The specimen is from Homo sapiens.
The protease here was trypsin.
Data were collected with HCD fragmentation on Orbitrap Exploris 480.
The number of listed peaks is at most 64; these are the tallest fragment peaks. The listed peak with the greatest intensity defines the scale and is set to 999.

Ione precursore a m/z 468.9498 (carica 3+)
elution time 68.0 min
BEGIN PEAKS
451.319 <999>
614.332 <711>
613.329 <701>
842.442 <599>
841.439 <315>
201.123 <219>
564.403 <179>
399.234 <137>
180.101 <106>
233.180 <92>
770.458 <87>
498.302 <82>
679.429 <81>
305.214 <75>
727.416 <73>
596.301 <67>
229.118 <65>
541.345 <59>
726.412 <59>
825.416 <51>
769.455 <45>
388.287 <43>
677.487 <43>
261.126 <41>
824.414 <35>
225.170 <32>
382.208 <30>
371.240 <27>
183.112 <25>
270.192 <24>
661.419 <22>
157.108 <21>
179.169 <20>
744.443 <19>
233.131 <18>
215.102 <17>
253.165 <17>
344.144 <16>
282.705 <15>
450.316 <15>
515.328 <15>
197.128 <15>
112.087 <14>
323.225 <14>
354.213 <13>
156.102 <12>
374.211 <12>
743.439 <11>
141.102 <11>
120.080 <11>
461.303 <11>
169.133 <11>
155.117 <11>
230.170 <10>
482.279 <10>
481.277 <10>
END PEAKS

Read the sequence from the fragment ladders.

The precursor is at m/z 468.9498, its charge is 3+, and its neutral mass is 1403.828 Da.

Here is the y series, read from the C-terminus and starting from water plus a proton (19.018):
y1 451.319: +432.301 = K(+304.21)
y2 564.403: +113.084 = L/I
y3 679.429: +115.026 = D
From: last y ion; to: whole peptide (MH+); difference: 725.41 = an unread stretch

b ions read from the N-terminal end; the starting point is a proton (1.007):
b2 270.192: +269.185 = a gap that fits L/I + R (order open)
b3 399.234: +129.042 = E
b4 498.302: +99.068 = V
b5 613.329: +115.027 = D
b6 726.412: +113.083 = L/I
b7 841.439: +115.027 = D
Last b ion to MH+ minus water: 545.39 = a gap that fits K(+304.21) + L/I (order open)

What the steps support is (269.185 Da)EVDLDLK[TMTpro]; they leave the rest open. Leu and Ile weigh the same, so both are written L.

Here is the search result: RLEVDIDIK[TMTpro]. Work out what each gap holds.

Gap 269.185 -> RL (269.185)
Peptide mass: 1403.831 Da (calculated).

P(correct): 99%
Annotation:
112.087: imm(R-NH3)
201.123: int EV-CO
215.102: int VD
229.118: int EV
253.165: b2-NH3
270.192: b2
282.705: y2 2+
305.214: whole tag
344.144: int EVD
371.240: a3
382.208: b3-NH3
399.234: b3
451.319: y1
481.277: b4-NH3
498.302: b4
564.403: y2
596.301: b5-NH3
613.329: b5
661.419: y3-H2O
679.429: y3
726.412: b6
824.414: b7-NH3
841.439: b7